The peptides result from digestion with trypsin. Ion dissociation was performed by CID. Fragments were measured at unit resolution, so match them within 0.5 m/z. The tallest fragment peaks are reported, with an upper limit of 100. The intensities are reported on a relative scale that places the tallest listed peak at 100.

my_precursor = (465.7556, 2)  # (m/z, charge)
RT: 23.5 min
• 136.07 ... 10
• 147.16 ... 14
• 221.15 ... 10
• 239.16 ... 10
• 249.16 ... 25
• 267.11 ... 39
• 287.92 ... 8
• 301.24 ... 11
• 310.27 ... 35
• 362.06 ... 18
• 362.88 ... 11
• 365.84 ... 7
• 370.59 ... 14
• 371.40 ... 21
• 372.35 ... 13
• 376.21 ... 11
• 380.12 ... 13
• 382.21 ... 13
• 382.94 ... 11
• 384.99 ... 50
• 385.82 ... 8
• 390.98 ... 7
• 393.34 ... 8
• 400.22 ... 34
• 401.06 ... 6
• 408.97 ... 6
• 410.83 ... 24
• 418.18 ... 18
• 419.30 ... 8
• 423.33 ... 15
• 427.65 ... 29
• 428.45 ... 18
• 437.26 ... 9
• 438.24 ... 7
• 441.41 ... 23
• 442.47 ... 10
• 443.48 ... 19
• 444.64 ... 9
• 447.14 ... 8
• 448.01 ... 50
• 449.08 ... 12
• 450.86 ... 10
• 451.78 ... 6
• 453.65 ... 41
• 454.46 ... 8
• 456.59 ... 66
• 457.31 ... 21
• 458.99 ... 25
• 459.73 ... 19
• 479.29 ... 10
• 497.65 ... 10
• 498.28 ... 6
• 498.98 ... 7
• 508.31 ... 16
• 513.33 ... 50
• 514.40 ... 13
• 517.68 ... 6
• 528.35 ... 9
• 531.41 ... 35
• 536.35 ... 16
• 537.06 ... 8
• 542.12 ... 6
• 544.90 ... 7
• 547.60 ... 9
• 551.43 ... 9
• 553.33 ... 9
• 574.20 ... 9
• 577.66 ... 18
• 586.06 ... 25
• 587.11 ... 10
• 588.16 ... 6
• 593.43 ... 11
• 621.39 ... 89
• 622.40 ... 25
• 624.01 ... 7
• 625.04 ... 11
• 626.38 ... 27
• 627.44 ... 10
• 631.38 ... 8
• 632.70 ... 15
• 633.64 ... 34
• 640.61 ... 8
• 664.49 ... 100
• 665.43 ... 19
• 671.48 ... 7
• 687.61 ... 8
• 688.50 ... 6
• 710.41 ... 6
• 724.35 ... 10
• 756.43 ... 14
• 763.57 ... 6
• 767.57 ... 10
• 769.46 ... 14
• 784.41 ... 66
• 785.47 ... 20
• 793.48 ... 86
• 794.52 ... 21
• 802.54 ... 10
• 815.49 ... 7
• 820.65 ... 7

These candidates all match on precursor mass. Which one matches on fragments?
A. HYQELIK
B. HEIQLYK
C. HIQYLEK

Answer: B (HEIQLYK). Totals of matched b and y ions: 5 for A, 11 for B and 4 for C.

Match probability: 99%
Marked peaks: 136.07 Imm-Y, 147.16 y1, 239.16 a2, 249.16 b2-H2O, 267.11 b2, 310.27 y2, 423.33 y3, 456.59 precursor-H2O 2+, 508.31 b4, 551.43 y4, 621.39 b5, 622.40 b5 isotope, 664.49 y5, 665.43 y5 isotope, 784.41 b6, 785.47 b6 isotope, 793.48 y6, 794.52 y6 isotope